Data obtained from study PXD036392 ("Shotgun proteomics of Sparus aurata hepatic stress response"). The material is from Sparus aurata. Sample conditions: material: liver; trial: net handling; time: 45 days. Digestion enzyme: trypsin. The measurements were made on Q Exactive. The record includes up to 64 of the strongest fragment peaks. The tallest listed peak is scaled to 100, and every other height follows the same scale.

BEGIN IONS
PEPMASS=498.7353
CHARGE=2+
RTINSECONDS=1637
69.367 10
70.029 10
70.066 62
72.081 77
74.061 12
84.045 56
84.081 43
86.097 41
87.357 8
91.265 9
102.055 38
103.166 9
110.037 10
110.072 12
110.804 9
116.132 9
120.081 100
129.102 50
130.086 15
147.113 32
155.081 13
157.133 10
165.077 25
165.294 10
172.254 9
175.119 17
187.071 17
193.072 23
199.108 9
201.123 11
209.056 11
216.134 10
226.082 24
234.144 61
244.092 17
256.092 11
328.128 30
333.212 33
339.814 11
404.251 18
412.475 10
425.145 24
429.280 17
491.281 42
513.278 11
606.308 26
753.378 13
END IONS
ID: ENFDSAVSK [secure, 99%]
Mods: none
Elemental formula: C42H65N11O17
Mass error: +0.1 ppm
Matched intensity: 58%
Bonds covered: 7 of 8
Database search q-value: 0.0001
Taxon: Sparus aurata
Precursor neutral mass: 995.456 Da
Ion assignments: Imm-V (72.081), Imm-E-H2O (84.045), Imm-K-NH3 (84.081), a1 (102.055), Imm-F (120.081), y1-H2O (129.102), y1-NH3 (130.086), y1 (147.113), y2-H2O (216.134), b2-H2O (226.082), y2 (234.144), b2 (244.092), y3 (333.212), y4 (404.251), y5 (491.281), y6 (606.308), y7 (753.378)